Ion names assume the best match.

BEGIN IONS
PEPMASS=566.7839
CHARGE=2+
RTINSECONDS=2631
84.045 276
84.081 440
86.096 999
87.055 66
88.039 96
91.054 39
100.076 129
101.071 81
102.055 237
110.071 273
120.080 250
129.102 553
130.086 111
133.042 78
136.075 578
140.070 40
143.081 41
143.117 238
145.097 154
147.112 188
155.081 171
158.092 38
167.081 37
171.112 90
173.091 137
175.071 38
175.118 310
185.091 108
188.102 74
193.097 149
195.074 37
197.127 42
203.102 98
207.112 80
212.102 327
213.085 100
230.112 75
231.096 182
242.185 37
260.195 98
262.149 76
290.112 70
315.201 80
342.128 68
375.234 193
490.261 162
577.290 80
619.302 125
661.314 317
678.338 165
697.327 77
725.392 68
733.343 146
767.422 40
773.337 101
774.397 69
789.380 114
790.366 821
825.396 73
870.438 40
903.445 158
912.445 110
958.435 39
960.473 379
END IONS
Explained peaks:
175.12  y1 +R
262.15  y2 +S
375.23  y3 +L
490.26  y4 +D
619.30  y5 +E
733.34  y6 +N
790.37  y7 +G
903.45  y8 +L
960.47  y9 +G
173.09  b2 +AT
230.11  b3 +G
958.44  b10
158.09  y1-NH3
773.34  y7-NH3
155.08  b2-H2O
212.10  b3-H2O
145.10  a2
143.12  internal GL-CO
171.11  internal GL
84.05  imm E-H2O
86.10  imm L/I
87.06  imm N
88.04  imm D
102.06  imm E
Candidates, best first:
  ATGLGNEDLSR, secure, 99%
Mods: none
Elemental formula: C45H77N15O19
Monoisotopic mass: 1131.5520 Da
Precursor mass error: +1.1 ppm
Matched intensity: 51%
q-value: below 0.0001
Organism: Mytilus edulis
Precursor neutral mass: 1131.553 Da
Residues whose order the peaks leave open: A1-T2

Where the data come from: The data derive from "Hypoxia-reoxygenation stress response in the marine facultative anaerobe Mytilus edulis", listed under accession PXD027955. Sample species: Mytilus edulis. The enzyme used for digestion was trypsin. These spectra were measured on Q Exactive.